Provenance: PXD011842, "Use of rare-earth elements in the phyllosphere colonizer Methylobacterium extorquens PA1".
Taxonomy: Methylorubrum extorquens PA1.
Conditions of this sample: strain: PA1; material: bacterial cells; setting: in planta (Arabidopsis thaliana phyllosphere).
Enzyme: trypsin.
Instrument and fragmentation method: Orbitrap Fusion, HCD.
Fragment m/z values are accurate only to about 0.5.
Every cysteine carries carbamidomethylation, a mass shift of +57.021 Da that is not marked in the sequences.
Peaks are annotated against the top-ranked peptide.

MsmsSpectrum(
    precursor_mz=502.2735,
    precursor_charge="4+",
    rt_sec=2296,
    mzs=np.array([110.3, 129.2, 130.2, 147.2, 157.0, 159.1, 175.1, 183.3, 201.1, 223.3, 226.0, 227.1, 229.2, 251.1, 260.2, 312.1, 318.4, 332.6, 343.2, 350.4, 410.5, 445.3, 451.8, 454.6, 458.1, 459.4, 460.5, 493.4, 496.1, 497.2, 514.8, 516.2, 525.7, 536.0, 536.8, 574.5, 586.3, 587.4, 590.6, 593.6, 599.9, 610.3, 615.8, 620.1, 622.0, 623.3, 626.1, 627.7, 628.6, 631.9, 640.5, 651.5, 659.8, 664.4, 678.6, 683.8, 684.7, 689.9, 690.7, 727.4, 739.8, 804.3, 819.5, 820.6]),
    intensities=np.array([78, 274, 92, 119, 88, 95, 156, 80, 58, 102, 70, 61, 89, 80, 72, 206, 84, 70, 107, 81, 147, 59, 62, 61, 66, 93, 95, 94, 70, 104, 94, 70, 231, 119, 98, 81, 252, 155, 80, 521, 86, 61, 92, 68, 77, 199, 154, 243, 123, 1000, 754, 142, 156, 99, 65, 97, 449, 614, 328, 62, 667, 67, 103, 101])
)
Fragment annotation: 110.3: imm. H; 175.1: y1; 229.2: b2; 312.1: y2; 525.7: y8 2+; 574.5: y14 3+; 593.6: y15 3+; 610.3: b6-H2O; 622.0: b11 2+; 631.9: y16 3+; 640.5: y10 2+; 651.5: y5; 678.6: b12 2+; 689.9: y11 2+; 727.4: b7; 739.8: y12 2+
Match: LDGDKVVTEERIPLEHR (0.99)
Calculated monoisotopic mass: 2005.0593 Da
Error: +2.8 ppm
Share of listed intensity explained: 46%
Cleavages seen: 11 of 16
Observed mass: 2005.065 Da
Residues the ladder does not order: D4-K5, T8-E9, E10-R11, P13-E15